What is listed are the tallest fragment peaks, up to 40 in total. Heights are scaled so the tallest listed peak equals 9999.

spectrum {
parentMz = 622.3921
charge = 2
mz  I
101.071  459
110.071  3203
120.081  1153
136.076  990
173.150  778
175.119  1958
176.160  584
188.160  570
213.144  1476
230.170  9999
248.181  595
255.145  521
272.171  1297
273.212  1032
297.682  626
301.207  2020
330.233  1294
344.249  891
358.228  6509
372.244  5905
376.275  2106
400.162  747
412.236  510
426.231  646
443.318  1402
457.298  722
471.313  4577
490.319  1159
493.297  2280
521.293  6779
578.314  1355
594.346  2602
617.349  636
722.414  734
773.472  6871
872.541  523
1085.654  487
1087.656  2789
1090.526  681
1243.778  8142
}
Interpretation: (+229.16)-AAVPSVNK(+229.16) - very strong
Modified residues: a TMT 6/10/11-plex tag on the N-terminus and a TMT 6/10/11-plex tag on K8
Elemental formula: C50[13C]8H100N12[15N]2O15
Intensity explained: 51%
Bond coverage: 5 of 7
Source protein: Protein MANBAL (MANBAL, Q9NQG1)
Location: 68-75
Neutral mass: 1242.770 Da
Order not shown by the fragments: P4-V6
Peak assignments: y1 = 376.275, y2 = 490.319, y5 = 773.472, y6 = 872.541, b1 = 301.207, b2 = 372.244, b3 = 471.313, a1 = 273.212, a2 = 344.249, a3 = 443.318, parent = 1243.778, whole tag = 230.170

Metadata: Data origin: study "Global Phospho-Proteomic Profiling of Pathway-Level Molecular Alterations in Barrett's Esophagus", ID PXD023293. Source organism: Homo sapiens. Experimental condition: material: esophageal biopsy; multiplexed: Barrett's esophagus, paired adjacent normal and non-Barrett's control biopsies. The protease here was trypsin. MS instrument: Q Exactive HF-X. Multiply charged fragments may be listed at their singly charged m/z, since the data were charge-deconvoluted.